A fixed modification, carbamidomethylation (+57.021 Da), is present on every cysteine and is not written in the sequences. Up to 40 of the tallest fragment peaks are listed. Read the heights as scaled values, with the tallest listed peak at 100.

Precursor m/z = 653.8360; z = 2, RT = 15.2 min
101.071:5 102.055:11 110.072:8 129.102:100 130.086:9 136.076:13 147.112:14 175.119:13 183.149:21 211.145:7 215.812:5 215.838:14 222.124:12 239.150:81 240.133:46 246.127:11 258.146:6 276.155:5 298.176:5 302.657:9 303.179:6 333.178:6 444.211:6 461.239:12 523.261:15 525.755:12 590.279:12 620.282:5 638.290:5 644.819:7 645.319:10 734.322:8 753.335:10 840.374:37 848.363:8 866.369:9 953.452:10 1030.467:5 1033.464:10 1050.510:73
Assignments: 147.112 [y1 +K], 276.155 [y2 +E], 333.178 [y3 +G], 461.239 [y4 +Q], 590.279 [y5 +E], 753.335 [y6 +Y], 840.374 [y7 +S], 953.452 [y8 +I], 1050.510 [y9 +P], 525.755 [y9(2+)], 129.102 [y1-H2O], 130.086 [y1-NH3], 258.146 [y2-H2O], 444.211 [y4-NH3], 239.150 [b2-H2O], 240.133 [b2-NH3], 101.071 [a1], 645.319 [p-NH3(2+)], 183.149 [internal PI-CO], 211.145 [internal PI], 298.176 [internal PIS], 102.055 [E immonium], 136.076 [Y immonium]
Peptide call: QKPISYEQGEK
Certainty: secure, 99%
Other contenders: none
Calculated monoisotopic mass: 1305.6565 Da
Backbone bonds with an ion: 9 of 10
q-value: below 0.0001
Measured neutral mass: 1305.657 Da

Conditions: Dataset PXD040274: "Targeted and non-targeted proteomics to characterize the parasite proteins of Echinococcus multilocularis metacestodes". Sample species: Echinococcus multilocularis. Sample conditions: material: metacestode vesicle tissue; method: nanoLC C18, Q Exactive, data-dependent label-free. Protease used: trypsin. Spectra were acquired by HCD fragmentation.